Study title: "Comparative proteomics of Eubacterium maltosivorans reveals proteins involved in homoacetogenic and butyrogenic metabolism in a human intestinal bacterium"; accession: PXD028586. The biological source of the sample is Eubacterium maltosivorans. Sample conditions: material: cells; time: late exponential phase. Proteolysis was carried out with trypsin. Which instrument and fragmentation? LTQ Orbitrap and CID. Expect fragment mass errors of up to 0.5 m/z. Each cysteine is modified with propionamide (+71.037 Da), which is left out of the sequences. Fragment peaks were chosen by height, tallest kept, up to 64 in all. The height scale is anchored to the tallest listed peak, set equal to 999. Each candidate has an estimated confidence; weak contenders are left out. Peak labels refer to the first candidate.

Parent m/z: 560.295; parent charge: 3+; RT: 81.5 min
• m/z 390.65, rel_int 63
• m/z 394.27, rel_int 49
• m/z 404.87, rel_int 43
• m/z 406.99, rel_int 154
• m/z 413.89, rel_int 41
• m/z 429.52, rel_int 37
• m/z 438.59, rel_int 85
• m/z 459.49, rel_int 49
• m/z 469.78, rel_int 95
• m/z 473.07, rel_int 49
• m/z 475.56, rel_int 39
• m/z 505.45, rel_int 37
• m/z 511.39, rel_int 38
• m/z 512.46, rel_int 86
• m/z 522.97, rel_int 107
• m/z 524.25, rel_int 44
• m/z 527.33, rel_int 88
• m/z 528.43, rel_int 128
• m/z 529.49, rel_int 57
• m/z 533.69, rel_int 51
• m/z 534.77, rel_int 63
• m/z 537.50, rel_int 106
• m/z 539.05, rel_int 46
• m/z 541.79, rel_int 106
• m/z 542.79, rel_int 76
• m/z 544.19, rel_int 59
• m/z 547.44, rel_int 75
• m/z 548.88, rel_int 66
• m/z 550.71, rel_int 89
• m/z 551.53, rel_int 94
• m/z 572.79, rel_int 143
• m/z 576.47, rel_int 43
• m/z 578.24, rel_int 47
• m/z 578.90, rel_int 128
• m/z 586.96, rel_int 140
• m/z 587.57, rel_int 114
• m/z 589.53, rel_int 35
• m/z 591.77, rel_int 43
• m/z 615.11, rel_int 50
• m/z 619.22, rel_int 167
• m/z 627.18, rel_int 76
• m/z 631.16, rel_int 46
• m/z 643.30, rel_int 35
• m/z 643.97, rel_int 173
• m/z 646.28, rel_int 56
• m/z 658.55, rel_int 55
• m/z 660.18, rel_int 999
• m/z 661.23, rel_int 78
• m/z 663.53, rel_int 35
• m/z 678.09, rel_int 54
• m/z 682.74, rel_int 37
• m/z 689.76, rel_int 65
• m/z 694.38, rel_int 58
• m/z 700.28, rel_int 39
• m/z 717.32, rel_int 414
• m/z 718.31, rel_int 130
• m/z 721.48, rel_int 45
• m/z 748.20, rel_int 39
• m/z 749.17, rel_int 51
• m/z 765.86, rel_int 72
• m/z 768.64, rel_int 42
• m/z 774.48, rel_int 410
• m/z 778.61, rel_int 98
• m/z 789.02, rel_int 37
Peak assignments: 522.97 (b(9)-H2O++), 537.50 (y(9)++), 586.96 (y(10)++), 643.97 (y(11)++), 717.32 (y(12)++), 774.48 (y(13)++)
Possible sequences:
1. MNFNVQTLNNISKR	high, 99%
Intensity explained: 22% | Cleavages seen: 5 of 13 | Protein: D-3-phosphoglycerate dehydrogenase (CPZ25_016590, A0A4P9CDB3) | Taxon: Eubacterium maltosivorans | Measured neutral mass: 1677.863 Da